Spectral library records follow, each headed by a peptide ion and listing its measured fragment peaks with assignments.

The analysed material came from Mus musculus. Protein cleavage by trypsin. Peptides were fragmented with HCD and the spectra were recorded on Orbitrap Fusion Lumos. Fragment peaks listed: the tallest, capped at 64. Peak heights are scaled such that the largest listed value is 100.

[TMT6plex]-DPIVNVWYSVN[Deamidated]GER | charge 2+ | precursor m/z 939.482
- 120.0807:11
- 136.0757:3 <imm(Y)>
- 157.1334:4
- 158.0924:6 <y1-NH3>
- 159.0916:7 <imm(W)>
- 175.1189:24 <y1>
- 176.1594:3
- 178.1986:12
- 178.2053:19
- 183.1491:7 <int. PI-CO>
- 188.1594:4
- 211.1440:5 <int. PI>
- 214.1185:4 <int. VN>
- 230.1701:40 <intact tag>
- 269.1246:3
- 273.2125:24
- 310.2131:4 <int. PIV>
- 326.1458:7
- 344.1571:4 <y3-NH3>
- 345.1973:61 <b1>
- 361.1832:100 <y3>
- 376.2760:5
- 424.2552:7 <int. PIVN>
- 430.2050:4
- 442.2503:10 <b2>
- 458.1994:4 <y4-H2O>
- 459.1836:11 <y4-NH3>
- 476.2103:33 <y4>
- 523.3243:4 <int. PIVNV>
- 527.3394:15 <a3>
- 555.3340:19 <b3>
- 626.4082:7 <a4>
- 654.4026:17 <b4>
- 663.3157:4
- 740.4492:3 <a5>
- 768.4456:29 <b5>
- 788.4352:5
- 825.3715:5 <y7>
- 826.3774:6
- 839.5192:5 <a6>
- 840.5209:5 <a6 iso1>
- 867.5139:19 <b6>
- 930.9778:4 <precursor-NH3++>
- 1001.5830:5
- 1011.4530:8 <y8>
- 1026.6025:3
- 1053.5933:8 <b7>
- 1111.5217:4
- 1217.6593:6
- 1224.5625:6 <y10>
- 1225.5681:8 <y10 iso1>
- 1286.6818:4
- 1304.6855:3
- 1323.6312:4 <y11>
- 1324.6340:13
- 1437.7224:3
- 1516.7605:5
- 1518.7867:6
- 1533.7681:11 <y13>
- 1534.7722:63
- 1649.8003:5
- 1720.8408:4
- 1721.8369:6
- 1724.8397:7
Chance of being right: 99%

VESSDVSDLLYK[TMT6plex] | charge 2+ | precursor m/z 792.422
- 136.0757:18 <imm(Y)>
- 159.1129:5 <int. VS-CO>
- 173.1285:10
- 175.1190:16
- 178.2006:12
- 183.1129:10
- 187.1078:11 <int. VS>
- 199.0716:4
- 201.1235:43 <a2>
- 229.1184:33 <b2>
- 230.1703:24 <intact tag>
- 235.1443:6
- 251.1029:5
- 272.0881:12 <int. SSD-H2O>
- 282.1815:18
- 284.1244:4 <int. SDV-H2O>
- 290.0986:16 <int. SSD>
- 298.1402:7 <b3-H2O>
- 302.1349:7 <int. SDV>
- 316.1507:14 <b3>
- 332.1609:5
- 345.2249:55
- 346.1765:5
- 350.1713:4
- 361.1722:6
- 371.1566:4
- 376.2762:57 <y1>
- 383.1204:7
- 389.1671:7 <int. SSDV>
- 401.1307:9
- 419.1415:7 <int. ESSD>
- 419.1931:4
- 460.2519:6
- 482.1887:5
- 500.1995:9 <b5-H2O>
- 518.2101:11 <b5>
- 529.3190:4
- 539.3397:100 <y2>
- 652.4238:60 <y3>
- 660.3681:5
- 717.3896:8
- 765.5080:42 <y4>
- 774.4110:50
- 830.4243:9
- 840.4211:4
- 857.4478:55
- 872.4835:4
- 880.5345:26 <y5>
- 921.4464:19
- 949.5542:5 <y6-H2O>
- 967.5665:81 <y6>
- 970.5321:25
- 1034.5304:5
- 1039.5526:5
- 1057.5638:57
- 1066.6345:17 <y7>
- 1121.5621:9
- 1181.6610:9 <y8>
- 1220.6271:30
- 1268.6917:6 <y9>
- 1284.6256:5
- 1319.6967:6
- 1355.7246:9 <y10>
- 1406.7277:4
Chance of being right: 99%

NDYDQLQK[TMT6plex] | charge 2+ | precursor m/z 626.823
- 136.0757:47 <imm(Y)>
- 143.0451:3
- 157.0607:3
- 167.0452:4
- 176.1596:2
- 178.1993:3
- 178.2059:2
- 184.0716:13
- 185.0556:7
- 197.1285:4
- 202.0823:20 <a2>
- 212.0667:5 <b2-H2O>
- 213.0506:5 <b2-NH3>
- 214.1551:3 <int. QL-CO>
- 226.0823:2
- 230.0771:45 <b2>
- 230.1701:34 <intact tag>
- 233.0919:3
- 242.1498:3 <int. QL>
- 244.0928:12 <int. DQ>
- 251.1026:16 <int. DY-CO>
- 252.0616:3
- 261.0871:6
- 279.0977:14 <int. DY>
- 288.0980:2
- 289.0820:7
- 294.1448:2
- 296.1242:4
- 298.1399:3
- 312.1555:4
- 313.2439:2
- 317.0769:3
- 330.1086:6
- 331.0926:4
- 334.1035:7
- 348.1191:7
- 358.1035:4
- 359.0877:3
- 359.2496:2 <y1-NH3>
- 364.2372:3
- 375.1300:5 <b3-H2O>
- 376.1141:11 <b3-NH3>
- 376.2758:75 <y1>
- 393.1407:19 <b3>
- 394.1246:4 <int. DYD>
- 404.1089:5
- 407.1560:6 <int. YDQ>
- 474.1144:4
- 486.3240:10 <y2-H2O>
- 487.3080:32 <y2-NH3>
- 490.1574:3 <b4-H2O>
- 491.1407:4 <b4-NH3>
- 504.3344:100 <y2>
- 508.1674:7 <b4>
- 514.3192:3
- 582.3817:3
- 617.4183:61 <y3>
- 711.4231:3
- 727.4656:4 <y4-H2O>
- 728.4503:28 <y4-NH3>
- 745.4765:24 <y4>
- 843.4766:5 <y5-NH3>
- 860.5031:35 <y5>
- 1023.5664:6 <y6>
Chance of being right: 99%